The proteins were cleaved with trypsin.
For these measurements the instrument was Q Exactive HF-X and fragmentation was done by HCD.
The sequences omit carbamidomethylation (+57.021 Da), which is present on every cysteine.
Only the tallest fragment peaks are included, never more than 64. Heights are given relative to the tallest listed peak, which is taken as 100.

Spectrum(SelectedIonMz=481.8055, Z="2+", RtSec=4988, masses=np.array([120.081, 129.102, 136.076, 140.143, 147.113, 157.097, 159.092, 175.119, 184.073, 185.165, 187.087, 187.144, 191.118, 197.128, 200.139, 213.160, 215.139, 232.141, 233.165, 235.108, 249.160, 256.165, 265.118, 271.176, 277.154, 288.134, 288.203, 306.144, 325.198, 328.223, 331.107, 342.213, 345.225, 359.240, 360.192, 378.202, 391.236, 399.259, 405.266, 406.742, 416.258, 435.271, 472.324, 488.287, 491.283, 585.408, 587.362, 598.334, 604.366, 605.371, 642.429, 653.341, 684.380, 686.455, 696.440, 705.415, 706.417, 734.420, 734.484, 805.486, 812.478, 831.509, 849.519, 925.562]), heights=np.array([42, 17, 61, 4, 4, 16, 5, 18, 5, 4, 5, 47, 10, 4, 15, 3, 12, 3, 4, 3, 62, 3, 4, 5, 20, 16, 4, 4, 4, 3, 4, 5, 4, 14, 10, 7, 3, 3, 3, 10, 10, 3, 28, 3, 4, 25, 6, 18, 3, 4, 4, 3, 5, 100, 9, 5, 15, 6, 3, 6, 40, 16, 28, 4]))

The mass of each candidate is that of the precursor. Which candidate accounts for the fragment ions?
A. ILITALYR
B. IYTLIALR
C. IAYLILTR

Candidate B. Matched b and y ions per candidate: 2 for A, 11 for B and 2 for C.

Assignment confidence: almost certain, 99%
Matched peaks: {"Y immonium": 136.076, "y1": 175.119, "a2": 249.160, "internal YT": 265.118, "y2-NH3": 271.176, "b2": 277.154, "y2": 288.203, "internal TLI": 328.223, "y3-NH3": 342.213, "y3": 359.240, "b3-H2O": 360.192, "b3": 378.202, "internal TLIA": 399.259, "y7-H2O++": 416.258, "y4": 472.324, "b4": 491.283, "y5": 585.408, "b5": 604.366, "y6": 686.455, "y7-H2O": 831.509, "y7": 849.519}
Looks chimeric with: TIASFLPARPPFK [z=3] - y1 147.113, b2 215.139, y3 391.236, y4 488.287, y7 812.478, y8 925.562